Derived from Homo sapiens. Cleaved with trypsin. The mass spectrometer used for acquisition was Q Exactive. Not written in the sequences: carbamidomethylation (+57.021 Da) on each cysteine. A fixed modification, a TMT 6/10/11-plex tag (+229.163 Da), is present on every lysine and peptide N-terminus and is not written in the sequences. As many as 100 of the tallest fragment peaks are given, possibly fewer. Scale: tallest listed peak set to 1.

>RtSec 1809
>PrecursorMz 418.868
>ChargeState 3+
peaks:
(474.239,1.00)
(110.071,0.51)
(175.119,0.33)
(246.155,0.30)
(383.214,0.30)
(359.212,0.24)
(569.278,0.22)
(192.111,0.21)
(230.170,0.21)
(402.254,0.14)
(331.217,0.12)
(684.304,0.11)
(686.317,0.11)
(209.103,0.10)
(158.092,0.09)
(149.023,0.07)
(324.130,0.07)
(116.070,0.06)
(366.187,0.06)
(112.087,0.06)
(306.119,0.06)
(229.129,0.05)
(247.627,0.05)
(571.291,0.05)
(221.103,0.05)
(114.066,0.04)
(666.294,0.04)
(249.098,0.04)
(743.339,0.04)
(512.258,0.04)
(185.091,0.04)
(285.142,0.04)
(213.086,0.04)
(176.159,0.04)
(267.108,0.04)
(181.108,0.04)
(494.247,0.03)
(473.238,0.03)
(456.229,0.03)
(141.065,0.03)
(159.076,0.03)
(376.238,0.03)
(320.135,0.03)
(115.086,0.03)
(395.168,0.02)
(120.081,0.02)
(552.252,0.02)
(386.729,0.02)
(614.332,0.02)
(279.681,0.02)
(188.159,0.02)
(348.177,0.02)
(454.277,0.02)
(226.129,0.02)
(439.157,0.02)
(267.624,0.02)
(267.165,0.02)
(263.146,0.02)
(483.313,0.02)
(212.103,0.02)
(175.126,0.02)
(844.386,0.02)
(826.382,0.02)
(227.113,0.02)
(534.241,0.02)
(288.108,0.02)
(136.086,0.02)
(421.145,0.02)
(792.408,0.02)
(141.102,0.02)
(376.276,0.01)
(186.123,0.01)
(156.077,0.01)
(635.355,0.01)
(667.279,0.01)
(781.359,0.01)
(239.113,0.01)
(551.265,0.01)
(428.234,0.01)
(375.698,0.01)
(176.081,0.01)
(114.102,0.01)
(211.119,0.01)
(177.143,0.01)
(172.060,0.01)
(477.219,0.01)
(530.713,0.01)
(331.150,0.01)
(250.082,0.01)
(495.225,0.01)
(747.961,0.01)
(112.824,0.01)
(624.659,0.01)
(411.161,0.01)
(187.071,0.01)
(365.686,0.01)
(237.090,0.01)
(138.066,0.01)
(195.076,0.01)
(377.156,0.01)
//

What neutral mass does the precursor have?
From (m/z − 1.00728) × 3 we get 1253.582 Da.

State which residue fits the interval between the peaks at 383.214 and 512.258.
A gap of 129.044 fits glutamate (E), residue mass 129.043.

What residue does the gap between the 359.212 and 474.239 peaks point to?
Gap of 115.027 observed, consistent with residue mass 115.027 for aspartate (D).

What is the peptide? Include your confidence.
EDPDGEHAR, near certain, 99%

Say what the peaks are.
b2 (474.239), H immonium (110.071), y1 (175.119), y2 (246.155), y3 (383.214), b1 (359.212), y5 (569.278), y3++ (192.111), cleaved tag (230.170), a1 (331.217), y6 (684.304), b4 (686.317), internal-HA (209.103), y1-NH3 (158.092), internal-GEH (324.130), y3-NH3 (366.187), R-NH3 immonium (112.087), internal-GEH-H2O (306.119), y2-NH3 (229.129), y4-H2O++ (247.627), b3 (571.291), y6-H2O (666.294), internal-EH-H2O (249.098), b5 (743.339), y4 (512.258), internal-DP-CO (185.091), y5++ (285.142), internal-DP (213.086), internal-EH (267.108), internal-HA-CO (181.108), y4-H2O (494.247), b2-H2O (456.229), internal-GE-CO (159.076), internal-GEHA (395.168), y5-NH3 (552.252), internal-DGEH (439.157), y6-NH3 (667.279), y7 (781.359), internal-EH-CO (239.113), y5-H2O (551.265), y4-NH3 (495.225), internal-GE (187.071)

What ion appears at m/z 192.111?
For m/z 192.111, the assignment is y3++: the last 3 residues (HAR), charge 2+.

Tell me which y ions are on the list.
y1, y2, y3, y4, y5, y6 and y7.